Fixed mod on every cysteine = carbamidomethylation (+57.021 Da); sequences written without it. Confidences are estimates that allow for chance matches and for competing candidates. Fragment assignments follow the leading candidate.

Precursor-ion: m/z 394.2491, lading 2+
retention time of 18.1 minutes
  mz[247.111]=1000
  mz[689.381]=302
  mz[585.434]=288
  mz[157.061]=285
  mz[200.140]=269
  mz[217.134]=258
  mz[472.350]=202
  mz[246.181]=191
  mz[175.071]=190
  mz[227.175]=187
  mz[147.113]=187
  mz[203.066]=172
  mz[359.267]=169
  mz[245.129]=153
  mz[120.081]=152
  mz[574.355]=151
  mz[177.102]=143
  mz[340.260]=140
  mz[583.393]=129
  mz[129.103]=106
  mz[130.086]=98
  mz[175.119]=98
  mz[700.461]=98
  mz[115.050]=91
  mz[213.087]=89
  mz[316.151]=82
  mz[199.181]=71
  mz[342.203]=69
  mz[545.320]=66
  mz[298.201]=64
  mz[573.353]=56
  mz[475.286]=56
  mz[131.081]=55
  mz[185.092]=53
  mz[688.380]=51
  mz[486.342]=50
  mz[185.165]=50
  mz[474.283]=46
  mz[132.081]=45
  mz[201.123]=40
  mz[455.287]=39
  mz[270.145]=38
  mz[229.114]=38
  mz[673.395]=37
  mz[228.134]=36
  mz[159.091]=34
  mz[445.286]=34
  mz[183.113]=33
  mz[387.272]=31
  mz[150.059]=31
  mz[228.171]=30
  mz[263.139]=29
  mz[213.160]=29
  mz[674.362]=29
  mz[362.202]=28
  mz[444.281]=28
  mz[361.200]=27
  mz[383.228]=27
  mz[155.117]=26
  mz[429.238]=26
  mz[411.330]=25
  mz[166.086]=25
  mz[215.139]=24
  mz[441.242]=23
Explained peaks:
y1-H2O	129.103
y1-NH3	130.086
y1	147.113
a2	175.071
b2	203.066
y2-H2O	228.171
y2	246.181
b3	316.151
internal-LLL	340.260
internal-DLL	342.203
y3	359.267
b4	429.238
internal-DLLL	455.287
y4	472.350
y5	585.434
y6	700.461
Top hit: SDLLLVK
Confidence: very high
Mods: none
Chemical formula: C36H66N8O11
Theoretical neutral mass: 786.4851 Da
Intensity explained: 31%
Cleavages seen: 6 of 6
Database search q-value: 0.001
Organism: Saccharomyces cerevisiae
Peptide ends: one end was not made by the enzyme
Stretches of unproven order: none

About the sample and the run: Derived from Saccharomyces cerevisiae. Recorded for this sample: material: affinity-purified protein complexes from cell lysate; medium: YPD rich medium; time: grown to OD600 1.0; extract: anti-FLAG or IgG bead affinity purification, on-bead trypsin digest. The enzyme used for digestion was trypsin. Mass spectrometer Q Exactive HF, fragmentation HCD.